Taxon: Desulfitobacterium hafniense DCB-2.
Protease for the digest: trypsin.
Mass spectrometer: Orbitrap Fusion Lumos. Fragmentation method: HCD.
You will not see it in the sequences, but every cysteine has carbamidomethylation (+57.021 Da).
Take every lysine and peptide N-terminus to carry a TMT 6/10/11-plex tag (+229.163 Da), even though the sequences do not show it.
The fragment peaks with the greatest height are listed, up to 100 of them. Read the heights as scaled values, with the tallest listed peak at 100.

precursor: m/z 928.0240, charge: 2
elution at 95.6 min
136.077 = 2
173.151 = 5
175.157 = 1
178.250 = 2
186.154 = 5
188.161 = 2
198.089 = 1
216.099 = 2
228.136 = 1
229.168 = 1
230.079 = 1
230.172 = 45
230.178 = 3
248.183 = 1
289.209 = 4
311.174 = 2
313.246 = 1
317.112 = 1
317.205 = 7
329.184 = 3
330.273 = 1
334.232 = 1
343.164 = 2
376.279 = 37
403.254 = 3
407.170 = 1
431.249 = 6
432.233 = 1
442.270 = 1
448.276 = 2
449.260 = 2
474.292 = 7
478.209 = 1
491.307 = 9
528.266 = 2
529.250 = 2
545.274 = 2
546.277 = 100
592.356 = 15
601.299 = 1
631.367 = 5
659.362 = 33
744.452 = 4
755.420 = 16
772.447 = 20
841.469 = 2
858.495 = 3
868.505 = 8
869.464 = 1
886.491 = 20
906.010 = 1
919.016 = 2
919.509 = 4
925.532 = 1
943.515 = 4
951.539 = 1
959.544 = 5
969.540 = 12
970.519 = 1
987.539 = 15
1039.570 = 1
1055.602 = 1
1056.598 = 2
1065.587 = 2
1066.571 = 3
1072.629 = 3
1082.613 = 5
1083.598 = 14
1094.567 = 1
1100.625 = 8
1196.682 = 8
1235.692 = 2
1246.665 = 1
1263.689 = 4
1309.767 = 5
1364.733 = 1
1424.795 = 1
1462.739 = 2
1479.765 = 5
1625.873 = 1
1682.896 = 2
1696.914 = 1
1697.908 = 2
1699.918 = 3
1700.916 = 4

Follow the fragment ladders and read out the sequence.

In neutral form, the 2+ precursor at m/z 928.0240 has a mass of 1854.033 Da.

y ladder, read from the C-terminal end, beginning with water plus a proton (19.018):
y1 376.279: +357.261 = K(+229.16)
y2 491.307: +115.028 = D
y3 592.356: +101.049 = T
y4 755.420: +163.064 = Y
y5 868.505: +113.085 = L/I
y7 1083.598: +215.093 = possibly N + T, or Q + S (order not shown)
y8 1196.682: +113.084 = L/I
y9 1309.767: +113.085 = L/I
y10 1424.795: +115.028 = D
Between the last y ion and the whole peptide (MH+): 430.25 = possibly N + S, after taking off the terminal +229.16 (order not shown)

b series (read from the N-terminus; start 1.007, a proton):
b1 317.205: +316.198 = S with the terminal +229.16
b2 431.249: +114.044 = N
b3 546.277: +115.028 = D
b4 659.362: +113.085 = L/I
b5 772.447: +113.085 = L/I
b6 886.491: +114.044 = N
b7 987.539: +101.048 = T
b8 1100.625: +113.086 = L/I
b9 1263.689: +163.064 = Y
b10 1364.733: +101.044 = T
b11 1479.765: +115.032 = D
Last b ion to MH+ minus water: 357.27 = K(+229.16)

Calculated mass 1854.014 Da; matched peptide SNDIINTLYTDK. The mass differences alone cannot distinguish L from I.

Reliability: 0.99
Peak assignments:
546.28  b3
230.17  cleaved tag
376.28  y1
659.36  b4
886.49  b6
772.45  b5
755.42  y4
987.54  b7
592.36  y3
1083.60  y7
491.31  y2
868.51  y5
1100.63  b8
1196.68  y8
317.21  b1
431.25  b2
959.54  a7
1309.77  y9
1082.61  b8-H2O
1479.77  b11
631.37  a4
1263.69  b9
744.45  a5
919.51  p-NH3++
289.21  a1
1072.63  a8
858.50  a6
329.18  internal INT
1066.57  y7-NH3
403.25  a2
216.10  internal NT
311.17  internal INT-H2O
529.25  b3-NH3
528.27  b3-H2O
1065.59  y7-H2O
343.16  internal NDI
919.02  p-H2O++
1462.74  b11-NH3
136.08  imm Y
1235.69  a9
970.52  b7-NH3
228.14  internal IN
230.08  internal ND
951.54  y6-H2O
1364.73  b10
1424.80  y10
442.27  internal IINT
1246.67  b9-NH3
198.09  internal NT-H2O
869.46  b6-NH3